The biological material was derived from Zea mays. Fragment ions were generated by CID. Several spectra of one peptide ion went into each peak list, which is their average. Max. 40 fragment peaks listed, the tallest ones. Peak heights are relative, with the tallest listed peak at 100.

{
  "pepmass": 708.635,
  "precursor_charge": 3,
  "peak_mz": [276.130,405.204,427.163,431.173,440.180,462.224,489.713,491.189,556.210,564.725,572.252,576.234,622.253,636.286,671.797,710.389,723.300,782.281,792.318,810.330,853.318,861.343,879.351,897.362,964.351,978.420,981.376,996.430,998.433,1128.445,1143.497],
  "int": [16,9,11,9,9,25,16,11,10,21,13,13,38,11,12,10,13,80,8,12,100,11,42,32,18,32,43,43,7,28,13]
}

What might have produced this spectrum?
1. NPGSYGFSSVFQAC[Carbamidomethyl]C[Carbamidomethyl]GSGGGK (prob. 98%)

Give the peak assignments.
405.204 y5; 462.224 y6; 622.253 y7; 782.281 y8; 853.318 y9; 427.163 y9++; 981.376 y10; 491.189 y10++; 1128.445 y11; 564.725 y11++; 576.234 b6; 723.300 b7; 810.330 b8; 897.362 b9; 996.430 b10; 1143.497 b11; 964.351 y10-NH3; 556.210 y11-NH3++; 792.318 b8-H2O; 879.351 b9-H2O; 978.420 b10-H2O; 276.130 int. FQ

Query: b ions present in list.
b6, b7, b8, b9, b10 and b11.

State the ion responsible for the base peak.
At m/z 853.318 the ion is y9, which denotes the last 9 residues (ACCGSGGGK), charge 1+.